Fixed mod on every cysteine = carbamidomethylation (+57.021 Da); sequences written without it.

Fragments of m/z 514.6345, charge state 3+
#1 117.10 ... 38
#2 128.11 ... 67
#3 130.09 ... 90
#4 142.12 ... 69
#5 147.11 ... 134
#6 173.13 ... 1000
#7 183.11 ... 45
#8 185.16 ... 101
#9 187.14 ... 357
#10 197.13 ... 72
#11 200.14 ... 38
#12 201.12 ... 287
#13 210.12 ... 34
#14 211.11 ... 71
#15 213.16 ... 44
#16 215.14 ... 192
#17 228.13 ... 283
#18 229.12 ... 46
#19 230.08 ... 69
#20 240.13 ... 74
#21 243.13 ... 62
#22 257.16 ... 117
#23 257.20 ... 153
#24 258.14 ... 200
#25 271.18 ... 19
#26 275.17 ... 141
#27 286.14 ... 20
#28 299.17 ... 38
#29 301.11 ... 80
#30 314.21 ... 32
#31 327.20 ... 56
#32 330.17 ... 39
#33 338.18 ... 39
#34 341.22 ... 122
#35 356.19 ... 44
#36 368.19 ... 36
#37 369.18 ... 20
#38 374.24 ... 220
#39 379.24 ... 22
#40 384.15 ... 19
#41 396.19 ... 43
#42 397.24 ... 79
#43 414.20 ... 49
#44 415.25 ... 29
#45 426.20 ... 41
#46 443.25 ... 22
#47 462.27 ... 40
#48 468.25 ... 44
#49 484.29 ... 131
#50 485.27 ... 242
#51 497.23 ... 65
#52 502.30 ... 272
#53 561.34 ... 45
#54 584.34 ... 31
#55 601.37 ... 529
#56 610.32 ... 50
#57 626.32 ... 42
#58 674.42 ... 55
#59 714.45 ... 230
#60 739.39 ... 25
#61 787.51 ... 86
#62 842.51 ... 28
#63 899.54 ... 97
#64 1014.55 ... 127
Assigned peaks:
| m/z | ion |
|---|---|
| 147.11 | y1 +K |
| 275.17 | y2 +Q |
| 374.24 | y3 +V |
| 502.30 | y4 +Q |
| 601.37 | y5 +V |
| 714.45 | y6 +L |
| 842.51 | y8 +GA |
| 899.54 | y9 +G |
| 1014.55 | y10 +D |
| 201.12 | b2 +SI |
| 314.21 | b3 +I |
| 415.25 | b4 +T |
| 130.09 | y1-NH3 |
| 257.16 | y2-H2O |
| 258.14 | y2-NH3 |
| 484.29 | y4-H2O |
| 485.27 | y4-NH3 |
| 584.34 | y5-NH3 |
| 183.11 | b2-H2O |
| 397.24 | b4-H2O |
| 739.39 | b8-H2O |
| 173.13 | a2 |
| 185.16 | LV-CO internal |
| 187.14 | IT-CO internal |
| 197.13 | IT-H2O internal |
| 200.14 | VQ-CO internal |
| 213.16 | LV internal |
| 215.14 | IT internal |
| 228.13 | VQ internal |
| 229.12 | LD internal |
| 230.08 | DGG internal |
| 286.14 | LDG internal |
| 299.17 | GGAL internal |
| 301.11 | DGGA internal |
| 327.20 | VQV internal |
| 330.17 | TLD internal |
| 341.22 | LVQ internal |
| 356.19 | QVQ internal |
| 443.25 | ITLD internal |
Possible peptides:
* SIITLDGGALVQVQK (prob. 0.99)
Modifications: none; Molecular formula: C68H120N18O22; Theoretical neutral mass: 1540.8825 Da; Share of listed intensity explained: 82%; Bonds covered: 12 of 14; From protein: Fatty acid-binding protein, adipocyte (Fabp4, P04117); Taxon: Mus musculus; Neutral mass: 1540.882 Da; Stretches of unproven order: S1-I2, G8-A9

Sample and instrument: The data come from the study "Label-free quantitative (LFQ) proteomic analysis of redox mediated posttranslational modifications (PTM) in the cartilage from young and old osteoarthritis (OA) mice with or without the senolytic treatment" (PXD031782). The biological source of the sample is Mus musculus. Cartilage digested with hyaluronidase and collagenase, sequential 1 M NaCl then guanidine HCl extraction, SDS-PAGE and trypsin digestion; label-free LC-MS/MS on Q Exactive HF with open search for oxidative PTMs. Experimental condition: strain: C57BL/6; material: knee joint cartilage; health: osteoarthritis (anterior cruciate ligament transection). Protease: trypsin. Recorded on Q Exactive HF.